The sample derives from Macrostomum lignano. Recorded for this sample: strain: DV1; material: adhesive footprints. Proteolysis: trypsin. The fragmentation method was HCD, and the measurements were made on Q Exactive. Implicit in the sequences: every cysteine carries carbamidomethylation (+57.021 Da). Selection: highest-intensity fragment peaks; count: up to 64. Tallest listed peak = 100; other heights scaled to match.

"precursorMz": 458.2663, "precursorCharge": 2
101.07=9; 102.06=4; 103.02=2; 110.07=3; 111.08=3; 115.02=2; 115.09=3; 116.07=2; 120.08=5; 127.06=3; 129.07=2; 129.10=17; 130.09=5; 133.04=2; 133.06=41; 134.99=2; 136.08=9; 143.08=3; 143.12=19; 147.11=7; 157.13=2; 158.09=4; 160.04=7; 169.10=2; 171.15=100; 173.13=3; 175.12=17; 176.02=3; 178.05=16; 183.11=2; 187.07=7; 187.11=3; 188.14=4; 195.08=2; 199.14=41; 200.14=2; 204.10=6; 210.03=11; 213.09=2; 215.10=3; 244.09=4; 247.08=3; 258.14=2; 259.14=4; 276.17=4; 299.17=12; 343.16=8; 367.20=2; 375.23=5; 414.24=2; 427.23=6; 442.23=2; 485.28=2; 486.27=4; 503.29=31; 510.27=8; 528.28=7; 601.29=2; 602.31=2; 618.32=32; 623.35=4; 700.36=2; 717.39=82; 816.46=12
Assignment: VVVDQVTR (0.99)
Modified residues: none; Elemental formula: C39H70N12O13; Theoretical neutral mass: 914.5185 Da; Precursor error: -0.5 ppm; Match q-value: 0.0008; Residues whose order the peaks leave open: none
What each peak is:
101.07=9 = imm(Q); 102.06=4 = ?; 103.02=2 = ?; 110.07=3 = ?; 111.08=3 = ?; 115.02=2 = ?; 115.09=3 = ?; 116.07=2 = ?; 120.08=5 = ?; 127.06=3 = ?; 129.07=2 = ?; 129.10=17 = ?; 130.09=5 = ?; 133.04=2 = ?; 133.06=41 = ?; 134.99=2 = ?; 136.08=9 = ?; 143.08=3 = ?; 143.12=19 = ?; 147.11=7 = ?; 157.13=2 = ?; 158.09=4 = y1-NH3; 160.04=7 = ?; 169.10=2 = ?; 171.15=100 = a2; 173.13=3 = ?; 175.12=17 = y1; 176.02=3 = ?; 178.05=16 = ?; 183.11=2 = ?; 187.07=7 = ?; 187.11=3 = int. VD-CO; 188.14=4 = ?; 195.08=2 = ?; 199.14=41 = b2; 200.14=2 = ?; 204.10=6 = ?; 210.03=11 = ?; 213.09=2 = ?; 215.10=3 = int. VD; 244.09=4 = int. DQ; 247.08=3 = ?; 258.14=2 = ?; 259.14=4 = y2-NH3; 276.17=4 = y2; 299.17=12 = ?; 343.16=8 = int. VDQ; 367.20=2 = ?; 375.23=5 = y3; 414.24=2 = ?; 427.23=6 = ?; 442.23=2 = int. VVDQ; 485.28=2 = y4-H2O; 486.27=4 = y4-NH3; 503.29=31 = y4; 510.27=8 = ?; 528.28=7 = ?; 601.29=2 = y5-NH3; 602.31=2 = ?; 618.32=32 = y5; 623.35=4 = ?; 700.36=2 = y6-NH3; 717.39=82 = y6; 816.46=12 = y7